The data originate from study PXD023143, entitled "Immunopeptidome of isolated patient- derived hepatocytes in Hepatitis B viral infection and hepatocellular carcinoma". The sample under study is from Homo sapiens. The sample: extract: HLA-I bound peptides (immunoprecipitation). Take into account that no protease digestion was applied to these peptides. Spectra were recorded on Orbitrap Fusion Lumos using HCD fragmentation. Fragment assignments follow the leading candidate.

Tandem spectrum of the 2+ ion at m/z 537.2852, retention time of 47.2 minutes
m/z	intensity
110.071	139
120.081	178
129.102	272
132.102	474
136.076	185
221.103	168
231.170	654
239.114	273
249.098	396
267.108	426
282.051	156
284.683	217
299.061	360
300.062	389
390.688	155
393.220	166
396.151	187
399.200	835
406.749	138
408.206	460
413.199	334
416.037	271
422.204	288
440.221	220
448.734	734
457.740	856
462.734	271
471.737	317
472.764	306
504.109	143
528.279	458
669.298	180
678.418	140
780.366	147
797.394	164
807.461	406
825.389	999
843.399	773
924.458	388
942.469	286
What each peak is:
132.102 y1+
231.170 y2+
678.418 y6+
807.461 y7+
472.764 y8++
267.108 b2+
396.151 b3+
843.399 b7+
422.204 b7++
942.469 b8+
471.737 b8++
249.098 b2-H2O+
669.298 b5-H2O+
825.389 b7-H2O+
413.199 b7-H2O++
924.458 b8-H2O+
462.734 b8-H2O++
239.114 a2+
528.279 p-H2O++
110.071 H immonium
136.076 Y immonium
Potential peptides:
1) EHEKYGVVI: 0.99
Molecular formula: C49H76N12O15
Theoretical neutral mass: 1072.5553 Da
Explained intensity: 57%
Cleavages seen: 5 of 8
Residues whose order the peaks leave open: K4-V7